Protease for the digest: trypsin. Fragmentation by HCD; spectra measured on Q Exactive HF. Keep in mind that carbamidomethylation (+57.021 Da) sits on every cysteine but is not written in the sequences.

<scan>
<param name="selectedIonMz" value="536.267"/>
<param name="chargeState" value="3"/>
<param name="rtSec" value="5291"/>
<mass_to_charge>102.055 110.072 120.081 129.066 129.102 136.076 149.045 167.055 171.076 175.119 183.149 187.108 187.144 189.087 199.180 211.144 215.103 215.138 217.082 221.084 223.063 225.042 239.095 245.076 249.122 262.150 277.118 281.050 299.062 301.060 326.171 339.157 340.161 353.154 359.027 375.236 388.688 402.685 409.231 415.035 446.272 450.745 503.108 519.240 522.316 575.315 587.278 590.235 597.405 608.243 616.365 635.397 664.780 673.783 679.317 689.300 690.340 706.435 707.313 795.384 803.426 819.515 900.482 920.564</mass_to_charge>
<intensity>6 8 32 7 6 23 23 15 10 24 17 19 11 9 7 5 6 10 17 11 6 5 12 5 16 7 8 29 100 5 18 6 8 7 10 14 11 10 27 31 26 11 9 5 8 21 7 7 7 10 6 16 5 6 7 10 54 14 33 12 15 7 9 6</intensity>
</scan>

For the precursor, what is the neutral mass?
Multiplying (m/z − 1.00728) by 3 gives a neutral mass of 1605.779 Da.

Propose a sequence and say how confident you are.
YGHSYVPLDEALSR [confident, 99%]

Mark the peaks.
- y1+, 175.119
- y2+, 262.150
- y3+, 375.236
- y4+, 446.272
- y5+, 575.315
- y6+, 690.340
- y7+, 803.426
- y8+, 900.482
- y8++, 450.745
- b5+, 608.243
- b6+, 707.313
- b7++, 402.685
- b5-H2O+, 590.235
- b6-H2O+, 689.300
- a6+, 679.317
- int(PLD), 326.171
- imm. E, 102.055
- imm. H, 110.072
- imm. Y, 136.076